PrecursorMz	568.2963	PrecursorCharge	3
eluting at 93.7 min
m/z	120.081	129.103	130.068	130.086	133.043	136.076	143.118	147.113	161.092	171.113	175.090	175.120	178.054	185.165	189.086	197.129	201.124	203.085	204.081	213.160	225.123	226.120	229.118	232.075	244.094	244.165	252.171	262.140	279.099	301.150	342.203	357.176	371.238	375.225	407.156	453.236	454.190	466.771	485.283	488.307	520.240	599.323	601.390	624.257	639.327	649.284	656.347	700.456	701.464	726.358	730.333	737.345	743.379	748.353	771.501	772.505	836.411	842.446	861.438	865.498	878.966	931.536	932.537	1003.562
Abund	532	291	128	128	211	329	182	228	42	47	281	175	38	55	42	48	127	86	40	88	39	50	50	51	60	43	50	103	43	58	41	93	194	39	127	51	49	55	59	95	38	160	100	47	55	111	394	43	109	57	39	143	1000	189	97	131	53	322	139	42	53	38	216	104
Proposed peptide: YDQIEVLVSGNNPVR - very high, 99%
PTMs: none
Formula: C74H119N21O25
Precursor error: -0.9 ppm
Cleavages seen: 12 of 14
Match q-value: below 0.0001
Measured neutral mass: 1701.867 Da
Matched peaks:
ion	m/z
immonium Y	136.076
y1	175.120
internal-VL-CO	185.165
internal-PV	197.129
internal-EV-CO	201.124
internal-VL	213.160
internal-EV	229.118
internal-DQ	244.094
b2	279.099
internal-IEV	342.203
internal-DQI	357.176
y3	371.238
b3	407.156
y4	485.283
b4	520.240
y5	599.323
y6-NH3	639.327
b5	649.284
y6	656.347
y7-NH3	726.358
b6-H2O	730.333
y7	743.379
b6	748.353
y8	842.446
b7	861.438

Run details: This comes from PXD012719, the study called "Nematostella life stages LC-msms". Species sampled: Nematostella vectensis. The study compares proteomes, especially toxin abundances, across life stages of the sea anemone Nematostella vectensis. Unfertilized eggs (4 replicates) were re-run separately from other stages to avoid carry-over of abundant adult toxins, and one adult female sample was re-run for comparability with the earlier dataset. Enzymatic digestion was performed using trypsin. Data were collected with HCD fragmentation on Q Exactive.